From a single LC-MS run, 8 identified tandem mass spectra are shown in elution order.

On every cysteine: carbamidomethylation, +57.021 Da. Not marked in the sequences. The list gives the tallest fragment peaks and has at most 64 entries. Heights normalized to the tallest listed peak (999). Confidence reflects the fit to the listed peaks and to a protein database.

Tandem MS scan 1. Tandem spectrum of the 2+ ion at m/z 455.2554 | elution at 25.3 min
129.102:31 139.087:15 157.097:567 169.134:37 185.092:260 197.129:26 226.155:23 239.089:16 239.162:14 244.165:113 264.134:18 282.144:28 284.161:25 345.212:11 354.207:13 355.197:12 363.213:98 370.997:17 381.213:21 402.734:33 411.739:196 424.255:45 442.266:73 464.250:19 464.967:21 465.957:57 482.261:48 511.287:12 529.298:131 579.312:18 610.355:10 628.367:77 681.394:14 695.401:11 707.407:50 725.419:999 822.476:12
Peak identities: y2 at 244.165 | y3 at 345.212 | y4 at 442.266 | y5 at 529.298 | y6 at 628.367 | y7 at 725.419 | y7^2 at 363.213 | y8 at 822.476 | y8^2 at 411.739 | b2 at 185.092 | b3 at 282.144 | b4 at 381.213 | y1-H2O at 129.102 | y2-H2O at 226.155 | y4-H2O at 424.255 | y5-H2O at 511.287 | y6-H2O at 610.355 | y7-H2O at 707.407 | y7-H2O^2 at 354.207 | y8-H2O^2 at 402.734 | b3-H2O at 264.134 | a2 at 157.097 | internal PV-CO at 169.134 | internal PV at 197.129 | internal PVS at 284.161 | internal PVSPT at 482.261 | internal PPVSPT at 579.312
Proposed sequence: SPPVSPTPK - 99%
Mass error: -0.5 ppm
Intensity explained: 94%
Cleavages seen: 7 of 8
From protein: Rho guanine nucleotide exchange factor 25 (ARHGEF25, Q86VW2)
Taxon: Homo sapiens
Neutral mass: 908.496 Da

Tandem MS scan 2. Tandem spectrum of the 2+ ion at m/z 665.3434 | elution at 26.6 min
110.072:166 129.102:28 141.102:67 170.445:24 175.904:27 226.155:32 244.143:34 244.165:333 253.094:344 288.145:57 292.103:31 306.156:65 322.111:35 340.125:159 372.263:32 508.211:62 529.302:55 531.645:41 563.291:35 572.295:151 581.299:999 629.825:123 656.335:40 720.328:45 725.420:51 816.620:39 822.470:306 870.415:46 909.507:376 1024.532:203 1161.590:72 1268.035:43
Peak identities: y2 at 244.165 | y5 at 529.302 | y7 at 725.420 | y8 at 822.470 | y9 at 909.507 | y10 at 1024.532 | y11 at 1161.590 | y11^2 at 581.299 | y12^2 at 629.825 | b3 at 306.156 | b5 at 508.211 | y1-H2O at 129.102 | y2-H2O at 226.155 | y11-H2O^2 at 572.295 | b3-H2O at 288.145 | b9-H2O at 870.415 | a2 at 141.102 | prec-H2O^2 at 656.335 | internal HD at 253.094 | internal HDS at 340.125 | imm(H) at 110.072
Proposed sequence: APHDSPPVSPTPK - 99%
Mass error: -0.2 ppm
Intensity explained: 91%
Cleavages seen: 8 of 12
From protein: Rho guanine nucleotide exchange factor 25 (ARHGEF25, Q86VW2)
Taxon: Homo sapiens
Neutral mass: 1328.672 Da

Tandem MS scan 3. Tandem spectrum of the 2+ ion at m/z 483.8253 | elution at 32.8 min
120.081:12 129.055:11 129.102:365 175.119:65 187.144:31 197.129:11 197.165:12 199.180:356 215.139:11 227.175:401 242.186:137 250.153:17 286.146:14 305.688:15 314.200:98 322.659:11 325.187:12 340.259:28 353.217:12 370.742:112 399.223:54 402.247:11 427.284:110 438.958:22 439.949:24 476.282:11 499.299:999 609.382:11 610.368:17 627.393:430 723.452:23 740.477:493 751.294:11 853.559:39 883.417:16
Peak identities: y1 at 175.119 | y3 at 402.247 | y4 at 499.299 | y4^2 at 250.153 | y5 at 627.393 | y5^2 at 314.200 | y6 at 740.477 | y6^2 at 370.742 | y7 at 853.559 | y7^2 at 427.284 | b2 at 227.175 | b3 at 340.259 | y5-NH3 at 610.368 | y5-NH3^2 at 305.688 | y6-NH3 at 723.452 | a2 at 199.180 | internal PV at 197.129 | internal IK at 242.186 | internal PVQ at 325.187
Proposed sequence: LLIKPVQR - 99%
Mass error: -2.6 ppm
Intensity explained: 84%
Cleavages seen: 6 of 7
Neutral mass: 965.636 Da

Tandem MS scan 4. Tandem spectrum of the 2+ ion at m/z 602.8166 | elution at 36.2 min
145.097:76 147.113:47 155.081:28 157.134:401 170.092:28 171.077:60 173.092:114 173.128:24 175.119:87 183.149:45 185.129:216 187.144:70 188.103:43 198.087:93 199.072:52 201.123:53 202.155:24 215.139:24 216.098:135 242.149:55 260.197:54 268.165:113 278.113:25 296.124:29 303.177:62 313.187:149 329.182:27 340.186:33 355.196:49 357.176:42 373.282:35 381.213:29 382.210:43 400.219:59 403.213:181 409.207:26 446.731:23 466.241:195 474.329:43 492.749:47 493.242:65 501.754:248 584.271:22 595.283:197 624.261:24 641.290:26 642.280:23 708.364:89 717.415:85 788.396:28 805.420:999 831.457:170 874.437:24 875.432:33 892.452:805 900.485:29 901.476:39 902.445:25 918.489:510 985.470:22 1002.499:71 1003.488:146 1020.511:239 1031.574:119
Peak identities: y1 at 175.119 | y2 at 303.177 | y3 at 466.241 | y4 at 595.283 | y5 at 708.364 | y6 at 805.420 | y6^2 at 403.213 | y7 at 892.452 | y7^2 at 446.731 | y8 at 1020.511 | b2 at 185.129 | b3 at 313.187 | b4 at 400.219 | y6-NH3 at 788.396 | y7-H2O at 874.437 | y7-NH3 at 875.432 | y8-H2O at 1002.499 | y8-NH3 at 1003.488 | y8-H2O^2 at 501.754 | b4-H2O at 382.210 | a2 at 157.134 | internal QS-CO at 188.103 | internal QS-H2O at 198.087 | internal QS at 216.098 | internal LQ at 242.149 | internal LQS at 329.182 | internal PIE at 340.186
Proposed sequence: ALQSPIEYQR - 90%
Mass error: -5.1 ppm
Intensity explained: 67%
Cleavages seen: 8 of 9
Neutral mass: 1203.619 Da

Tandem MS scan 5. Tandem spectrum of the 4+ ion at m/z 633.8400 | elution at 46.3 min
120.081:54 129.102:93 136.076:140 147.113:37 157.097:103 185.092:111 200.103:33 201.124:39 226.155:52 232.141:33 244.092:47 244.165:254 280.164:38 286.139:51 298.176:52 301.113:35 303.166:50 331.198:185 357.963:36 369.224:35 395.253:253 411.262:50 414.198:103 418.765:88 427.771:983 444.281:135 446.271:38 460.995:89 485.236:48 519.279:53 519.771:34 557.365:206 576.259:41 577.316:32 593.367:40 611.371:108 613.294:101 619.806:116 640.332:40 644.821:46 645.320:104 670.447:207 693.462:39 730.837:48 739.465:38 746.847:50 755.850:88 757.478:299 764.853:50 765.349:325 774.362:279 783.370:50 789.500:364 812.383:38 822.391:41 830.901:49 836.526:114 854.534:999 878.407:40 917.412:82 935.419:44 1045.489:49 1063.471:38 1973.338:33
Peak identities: y1 at 147.113 | y2 at 244.165 | y3 at 331.198 | y4 at 444.281 | y5 at 557.365 | y6 at 670.447 | y7 at 757.478 | y8 at 854.534 | y8^2 at 427.771 | b3 at 286.139 | b4 at 414.198 | b5 at 485.236 | b6 at 613.294 | y1-H2O at 129.102 | y2-H2O at 226.155 | y3-H2O^2 at 157.097 | y7-H2O at 739.465 | y8-H2O at 836.526 | y8-H2O^2 at 418.765 | b13-H2O^2 at 644.821 | b15-H2O^2 at 730.837 | b16-H2O^2 at 774.362 | b17-H2O^2 at 830.901 | internal PS at 185.092 | internal QA at 200.103 | internal SL at 201.124 | internal DQ at 244.092 | internal SLP-H2O at 280.164 | internal SLP at 298.176 | internal GDQ at 301.113 | internal LPSL at 411.262 | internal PSLLLS at 611.371
Proposed sequence: LGDQAQGSTHTPIN(deam)GSLPSLLLSPK - 95%
Mass error: +3.1 ppm
Intensity explained: 67%
Cleavages seen: 12 of 24
From protein: Rho guanine nucleotide exchange factor 25 (ARHGEF25, Q86VW2)
Taxon: Homo sapiens
Neutral mass: 2531.331 Da

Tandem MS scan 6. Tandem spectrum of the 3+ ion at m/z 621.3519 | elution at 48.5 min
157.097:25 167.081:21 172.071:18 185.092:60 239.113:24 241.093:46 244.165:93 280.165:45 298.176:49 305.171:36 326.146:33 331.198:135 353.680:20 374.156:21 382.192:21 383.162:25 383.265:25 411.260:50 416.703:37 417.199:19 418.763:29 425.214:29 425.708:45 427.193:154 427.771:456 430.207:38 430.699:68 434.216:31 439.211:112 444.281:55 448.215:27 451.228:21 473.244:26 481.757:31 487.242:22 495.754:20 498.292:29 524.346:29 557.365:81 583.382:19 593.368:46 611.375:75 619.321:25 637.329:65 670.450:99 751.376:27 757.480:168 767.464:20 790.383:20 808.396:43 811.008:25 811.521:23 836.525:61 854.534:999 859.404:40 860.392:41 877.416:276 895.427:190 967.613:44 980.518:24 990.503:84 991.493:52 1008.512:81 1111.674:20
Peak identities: y2 at 244.165 | y3 at 331.198 | y4 at 444.281 | y5 at 557.365 | y6 at 670.450 | y7 at 757.480 | y8 at 854.534 | y8^2 at 427.771 | y9 at 967.613 | y11 at 1111.674 | b3 at 326.146 | b4 at 427.193 | b6 at 637.329 | b7 at 751.376 | b8 at 808.396 | b9 at 895.427 | b9^2 at 448.215 | b10 at 1008.512 | y3-H2O^2 at 157.097 | y8-H2O at 836.525 | y8-H2O^2 at 418.763 | b6-H2O at 619.321 | b8-H2O at 790.383 | b9-H2O at 877.416 | b9-H2O^2 at 439.211 | b10-H2O at 990.503 | b10-NH3 at 991.493 | b10-H2O^2 at 495.754 | a10 at 980.518 | internal PS-H2O at 167.081 | internal NG at 172.071 | internal PS at 185.092 | internal TH at 239.113 | internal SLP-H2O at 280.165 | internal SLP at 298.176 | internal LPSL at 411.260 | internal PSLLL at 524.346 | internal PSLLLS at 611.375
Proposed sequence: STHTPINGSLPSLLLSPK - 99%
Mass error: +1.6 ppm
Intensity explained: 83%
Cleavages seen: 13 of 17
From protein: Rho guanine nucleotide exchange factor 25 (ARHGEF25, Q86VW2)
Taxon: Homo sapiens
Neutral mass: 1861.034 Da

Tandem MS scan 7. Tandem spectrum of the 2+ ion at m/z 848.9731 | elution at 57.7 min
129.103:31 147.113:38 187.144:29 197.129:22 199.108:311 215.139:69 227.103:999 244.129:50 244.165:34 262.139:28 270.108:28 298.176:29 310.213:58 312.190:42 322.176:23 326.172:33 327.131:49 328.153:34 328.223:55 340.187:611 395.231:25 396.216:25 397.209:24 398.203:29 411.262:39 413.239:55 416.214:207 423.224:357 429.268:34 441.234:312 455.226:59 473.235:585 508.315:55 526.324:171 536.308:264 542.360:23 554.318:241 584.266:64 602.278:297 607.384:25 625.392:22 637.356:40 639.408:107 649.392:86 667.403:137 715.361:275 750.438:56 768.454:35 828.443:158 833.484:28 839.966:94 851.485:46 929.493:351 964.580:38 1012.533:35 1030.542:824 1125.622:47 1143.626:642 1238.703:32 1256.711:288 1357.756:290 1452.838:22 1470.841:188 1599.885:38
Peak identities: y1 at 147.113 | y2 at 262.139 | y4 at 416.214 | y5 at 473.235 | y6 at 602.278 | y7 at 715.361 | y8 at 828.443 | y9 at 929.493 | y10 at 1030.542 | y11 at 1143.626 | y12 at 1256.711 | y13 at 1357.756 | y14 at 1470.841 | y15 at 1599.885 | b2 at 227.103 | b3 at 340.187 | b4 at 441.234 | b5 at 554.318 | b6 at 667.403 | b7 at 768.454 | y1-H2O at 129.103 | y2-H2O at 244.129 | y4-H2O at 398.203 | y5-H2O at 455.226 | y6-H2O at 584.266 | y10-H2O at 1012.533 | y11-H2O at 1125.622 | y12-H2O at 1238.703 | y14-H2O at 1452.838 | b3-H2O at 322.176 | b4-H2O at 423.224 | b5-H2O at 536.308 | b6-H2O at 649.392 | b7-H2O at 750.438 | b8-H2O at 851.485 | b9-H2O at 964.580 | a2 at 199.108 | a3 at 312.190 | a4 at 413.239 | a5 at 526.324 | a6 at 639.408 | prec-H2O^2 at 839.966 | internal LT-CO at 187.144 | internal LT-H2O at 197.129 | internal LT at 215.139 | internal PGD at 270.108 | internal LTL-H2O at 310.213 | internal GPGD at 327.131 | internal LTL at 328.223 | internal LEGP at 397.209 | internal TLLT at 429.268
Proposed sequence: PELTLLTTLLEGPGDK - 99%
Mass error: +1.3 ppm
Intensity explained: 96%
Cleavages seen: 14 of 15
From protein: Rho guanine nucleotide exchange factor 25 (ARHGEF25, Q86VW2)
Taxon: Homo sapiens
Neutral mass: 1695.932 Da

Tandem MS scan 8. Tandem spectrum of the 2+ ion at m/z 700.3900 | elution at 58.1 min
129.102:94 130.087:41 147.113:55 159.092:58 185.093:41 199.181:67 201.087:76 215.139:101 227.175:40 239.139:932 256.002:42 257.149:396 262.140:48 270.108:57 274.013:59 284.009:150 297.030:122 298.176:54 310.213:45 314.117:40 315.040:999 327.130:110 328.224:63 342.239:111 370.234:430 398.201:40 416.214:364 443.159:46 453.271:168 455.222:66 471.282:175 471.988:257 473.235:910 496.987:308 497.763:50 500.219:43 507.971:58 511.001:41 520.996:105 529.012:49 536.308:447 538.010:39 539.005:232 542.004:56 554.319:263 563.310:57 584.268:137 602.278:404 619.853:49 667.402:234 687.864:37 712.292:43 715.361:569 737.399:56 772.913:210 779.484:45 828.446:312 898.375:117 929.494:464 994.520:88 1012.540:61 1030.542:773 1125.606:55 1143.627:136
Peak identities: y1 at 147.113 | y2 at 262.140 | y4 at 416.214 | y5 at 473.235 | y6 at 602.278 | y7 at 715.361 | y8 at 828.446 | y9 at 929.494 | y10 at 1030.542 | y11 at 1143.627 | b2 at 257.149 | b3 at 370.234 | b4 at 471.282 | y1-H2O at 129.102 | y1-NH3 at 130.087 | y4-H2O at 398.201 | y5-H2O at 455.222 | y6-H2O at 584.268 | y10-H2O at 1012.540 | y11-H2O at 1125.606 | y11-H2O^2 at 563.310 | y12-H2O^2 at 619.853 | b2-H2O at 239.139 | b4-H2O at 453.271 | b5-H2O at 554.319 | b6-H2O at 667.402 | a3 at 342.239 | internal LL-CO at 199.181 | internal LT at 215.139 | internal LL at 227.175 | internal PGD at 270.108 | internal LLT-H2O at 310.213 | internal GPGD at 327.130 | internal LLT at 328.224
Proposed sequence: (ac)-TLLTTLLEGPGDK - 99%
Mass error: +3.5 ppm
Intensity explained: 66%
Cleavages seen: 10 of 12
From protein: Rho guanine nucleotide exchange factor 25 (ARHGEF25, Q86VW2)
Taxon: Homo sapiens
Neutral mass: 1398.765 Da

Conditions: The biological source of the sample is Homo sapiens. Ions fragmented via HCD.